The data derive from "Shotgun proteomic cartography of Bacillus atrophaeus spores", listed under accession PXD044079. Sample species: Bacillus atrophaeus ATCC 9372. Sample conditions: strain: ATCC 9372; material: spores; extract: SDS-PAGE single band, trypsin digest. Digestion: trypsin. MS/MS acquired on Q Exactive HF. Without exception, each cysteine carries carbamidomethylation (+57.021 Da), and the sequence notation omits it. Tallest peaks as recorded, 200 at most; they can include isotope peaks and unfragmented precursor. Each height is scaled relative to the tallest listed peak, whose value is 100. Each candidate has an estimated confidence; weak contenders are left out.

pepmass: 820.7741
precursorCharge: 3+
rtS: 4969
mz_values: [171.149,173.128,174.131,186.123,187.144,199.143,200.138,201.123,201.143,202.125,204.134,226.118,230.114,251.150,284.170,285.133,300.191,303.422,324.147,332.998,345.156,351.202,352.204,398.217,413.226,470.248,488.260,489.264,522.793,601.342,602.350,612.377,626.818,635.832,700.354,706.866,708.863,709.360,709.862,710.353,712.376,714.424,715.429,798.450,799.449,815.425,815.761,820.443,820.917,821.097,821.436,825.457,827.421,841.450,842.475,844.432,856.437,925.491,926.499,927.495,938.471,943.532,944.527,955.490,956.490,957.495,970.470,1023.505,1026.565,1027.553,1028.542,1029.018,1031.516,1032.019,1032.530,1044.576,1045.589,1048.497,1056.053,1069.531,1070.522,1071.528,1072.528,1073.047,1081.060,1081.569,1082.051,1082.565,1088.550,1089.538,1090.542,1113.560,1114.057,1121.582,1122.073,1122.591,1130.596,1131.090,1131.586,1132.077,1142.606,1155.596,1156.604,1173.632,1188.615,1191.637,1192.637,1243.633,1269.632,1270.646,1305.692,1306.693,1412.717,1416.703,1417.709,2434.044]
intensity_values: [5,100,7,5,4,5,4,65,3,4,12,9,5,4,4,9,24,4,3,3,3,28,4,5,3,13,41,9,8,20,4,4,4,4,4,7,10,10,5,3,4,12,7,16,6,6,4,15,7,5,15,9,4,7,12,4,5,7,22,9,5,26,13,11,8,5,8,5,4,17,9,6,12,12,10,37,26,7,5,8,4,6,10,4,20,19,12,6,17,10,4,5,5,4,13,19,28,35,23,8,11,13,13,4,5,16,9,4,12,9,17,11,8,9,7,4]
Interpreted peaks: 173.13 (a2); 201.12 (b2); 488.26 (y4); 1044.58 (y9); 1131.09 (y20^2 13C); 1130.60 (y20^2); 351.20 (y3); 943.53 (y8); 300.19 (b3); 1131.59 (y20^2 13C2); 926.50 (b9); 601.34 (y5); 1081.06 (y19^2); 1081.57 (y19^2 13C); 1305.69 (y11); 1027.55 (b10); 1191.64 (y10); 798.45 (b8); 1155.60 (b11); 1122.07 (y20-NH3^2); 470.25 (y4-H2O); 1156.60 (b11 13C); 714.42 (y6); 842.48 (y7); 1269.63 (b12); 1031.52 (y18^2); 1032.02 (y18^2 13C); 204.13 (y2); 1306.69 (y11 13C); 1032.53 (y18^2 13C2); 1072.53 (y19-NH3^2); 708.86 (b13^2); 709.36 (b13^2 13C); 1416.70 (b13); 927.50 (b9 13C); 825.46 (y7-NH3); 1192.64 (y10 13C); 285.13 (int HF); 1270.65 (b12 13C); 489.26 (y4 13C); 522.79 (y9^2); 715.43 (y6 13C); 174.13 (a2 13C); 1417.71 (b13 13C); 799.45 (b8 13C); 709.86 (b13^2 13C2); 186.12 (y2-H2O); 230.11 (int QT); 199.14 (int VV); 171.15 (int VV-CO); 398.22 (int IHF); 1173.63 (y10-H2O); 251.15 (int IH); 1026.57 (y9-H2O); 700.35 (b13-NH3^2); 626.82 (b12-NH3^2); 1121.58 (y20-H2O^2); 612.38 (b6); 602.35 (y5 13C); 352.20 (y3 13C); 202.13 (b2 13C); 413.23 (y7-NH3^2)
Matches:
1) TVVVGRGEQTQNFTTQIIHFGK, 99%
Modifications: none | Error: +3.4 ppm | Share of listed intensity explained: 70% | Cleavages seen: 17 of 21 | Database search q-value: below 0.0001 | Species: Bacillus atrophaeus | Measured neutral mass: 2459.300 Da